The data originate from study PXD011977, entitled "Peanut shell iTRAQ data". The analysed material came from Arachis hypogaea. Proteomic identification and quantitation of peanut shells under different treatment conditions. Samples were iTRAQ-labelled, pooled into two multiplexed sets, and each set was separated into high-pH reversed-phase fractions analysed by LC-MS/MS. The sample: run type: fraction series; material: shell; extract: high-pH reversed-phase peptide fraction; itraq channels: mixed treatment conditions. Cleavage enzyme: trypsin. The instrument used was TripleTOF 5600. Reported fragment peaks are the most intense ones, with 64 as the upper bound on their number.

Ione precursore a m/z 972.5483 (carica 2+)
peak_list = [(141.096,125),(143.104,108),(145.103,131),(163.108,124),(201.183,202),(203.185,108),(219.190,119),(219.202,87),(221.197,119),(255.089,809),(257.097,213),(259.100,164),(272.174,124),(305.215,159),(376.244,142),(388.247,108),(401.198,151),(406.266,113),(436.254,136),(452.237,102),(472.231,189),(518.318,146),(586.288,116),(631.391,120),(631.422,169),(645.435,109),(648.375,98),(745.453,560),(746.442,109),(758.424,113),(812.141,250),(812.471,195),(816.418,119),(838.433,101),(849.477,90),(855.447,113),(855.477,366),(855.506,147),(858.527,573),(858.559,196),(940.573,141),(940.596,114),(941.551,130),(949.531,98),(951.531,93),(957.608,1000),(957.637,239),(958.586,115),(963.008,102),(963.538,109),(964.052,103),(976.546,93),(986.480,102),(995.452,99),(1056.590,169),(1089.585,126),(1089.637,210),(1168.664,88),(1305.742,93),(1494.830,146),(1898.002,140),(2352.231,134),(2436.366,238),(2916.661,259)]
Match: (itraq8)-TAGNLSQLPPFELPR
Estimated probability: 90%
PTMs: an iTRAQ 8-plex tag on the N-terminus; Formula: C81[13C]7H142N23[15N]O25; Monoisotopic mass: 1943.0783 Da; Matched intensity: 15%; Backbone bonds with an ion: 6 of 14; Measured neutral mass: 1943.082 Da; Order not fixed by the main ion series: A2-N4, L5-Q7, P10-L13, P14-R15
Ions assigned: 272.174 (y2+), 305.215 (intact tag), 406.266 (b1+), 648.375 (b4+), 758.424 (y6+), 855.477 (y7+), 951.531 (y8-NH3+), 963.538 (p-H2O++), 964.052 (p-NH3++), 976.546 (b7+), 1089.637 (b8+), 1168.664 (b9-H2O+)